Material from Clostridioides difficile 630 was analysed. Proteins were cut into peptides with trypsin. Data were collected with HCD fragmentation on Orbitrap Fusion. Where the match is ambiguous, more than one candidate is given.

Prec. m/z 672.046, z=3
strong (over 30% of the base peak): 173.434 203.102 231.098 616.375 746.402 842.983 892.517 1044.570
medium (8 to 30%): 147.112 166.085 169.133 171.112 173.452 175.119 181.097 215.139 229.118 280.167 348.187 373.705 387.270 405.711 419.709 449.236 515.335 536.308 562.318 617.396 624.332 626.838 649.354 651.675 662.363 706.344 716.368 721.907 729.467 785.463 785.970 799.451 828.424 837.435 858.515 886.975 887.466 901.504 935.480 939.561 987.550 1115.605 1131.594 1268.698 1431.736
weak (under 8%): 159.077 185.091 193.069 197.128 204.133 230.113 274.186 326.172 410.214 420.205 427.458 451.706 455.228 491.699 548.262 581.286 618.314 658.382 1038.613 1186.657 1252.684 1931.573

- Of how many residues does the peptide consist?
  Residues: 19.

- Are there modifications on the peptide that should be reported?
  No reportable modification.

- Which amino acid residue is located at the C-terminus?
  Lysine, K.

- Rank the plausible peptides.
  1. TEVDKLRLELAPSLTGGSK [firm, 99%]

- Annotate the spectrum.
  {"231.098": "b2", "203.102": "a2", "892.517": "y17²⁺", "842.983": "y16²⁺", "746.402": "y8", "373.705": "y8²⁺", "785.970": "y15²⁺ M+1", "785.463": "y15²⁺", "449.236": "y5", "147.112": "y1", "348.187": "y4", "166.085": "y4-NH3²⁺", "649.354": "y7", "562.318": "y6"}

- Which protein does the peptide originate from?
  Flagellar M-ring protein (fliF, Q18CY4), residues 92 to 110.

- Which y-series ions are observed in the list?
  y1, y4, y5, y6, y7, y8, y15, y16 and y17.

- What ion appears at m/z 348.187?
  That peak, m/z 348.187, is y4: the last 4 residues (GGSK), charge 1+.